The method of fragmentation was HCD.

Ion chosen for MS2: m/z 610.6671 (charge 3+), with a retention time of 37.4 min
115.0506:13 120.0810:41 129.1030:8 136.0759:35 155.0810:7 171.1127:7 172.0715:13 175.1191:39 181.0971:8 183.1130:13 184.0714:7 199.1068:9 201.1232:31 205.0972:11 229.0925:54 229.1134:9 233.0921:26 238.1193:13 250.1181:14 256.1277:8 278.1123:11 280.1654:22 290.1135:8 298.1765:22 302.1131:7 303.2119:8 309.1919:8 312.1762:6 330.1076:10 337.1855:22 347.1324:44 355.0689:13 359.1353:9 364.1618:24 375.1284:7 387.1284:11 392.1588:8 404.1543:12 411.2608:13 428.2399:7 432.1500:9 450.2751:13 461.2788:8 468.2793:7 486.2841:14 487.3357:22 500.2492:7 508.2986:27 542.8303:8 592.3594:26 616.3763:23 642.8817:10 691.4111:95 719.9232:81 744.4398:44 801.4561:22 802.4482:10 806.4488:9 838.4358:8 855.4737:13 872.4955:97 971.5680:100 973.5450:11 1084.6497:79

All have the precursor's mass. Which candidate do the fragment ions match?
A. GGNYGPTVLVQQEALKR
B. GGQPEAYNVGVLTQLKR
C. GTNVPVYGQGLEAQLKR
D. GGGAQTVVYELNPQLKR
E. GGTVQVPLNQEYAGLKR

Answer: A

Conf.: 99%
Peak labels: 175.1191: y1, 303.2119: y2, 487.3357: y4, 616.3763: y5, 744.4398: y6, 872.4955: y7, 971.5680: y8, 486.2841: y8²⁺, 1084.6497: y9, 542.8303: y9²⁺, 592.3594: y10²⁺, 642.8817: y11²⁺, 691.4111: y12²⁺, 719.9232: y13²⁺, 801.4561: y14²⁺, 115.0506: b2, 229.0925: b3, 392.1588: b4, 855.4737: y7-NH3, 428.2399: y7-NH3²⁺, 375.1284: b4-NH3, 432.1500: b5-NH3, 364.1618: a4, 155.0810: internal GP, 171.1127: internal PT-CO, 172.0715: internal GN, 181.0971: internal PT-H2O, 183.1130: internal TV-H2O, 199.1068: internal PT, 201.1232: internal TV, 238.1193: internal GPT-H2O, 250.1181: internal NY-CO, 256.1277: internal GPT, 278.1123: internal NY, 280.1654: internal PTV-H2O, 298.1765: internal PTV, 411.2608: internal PTVL, 136.0759: immonium Y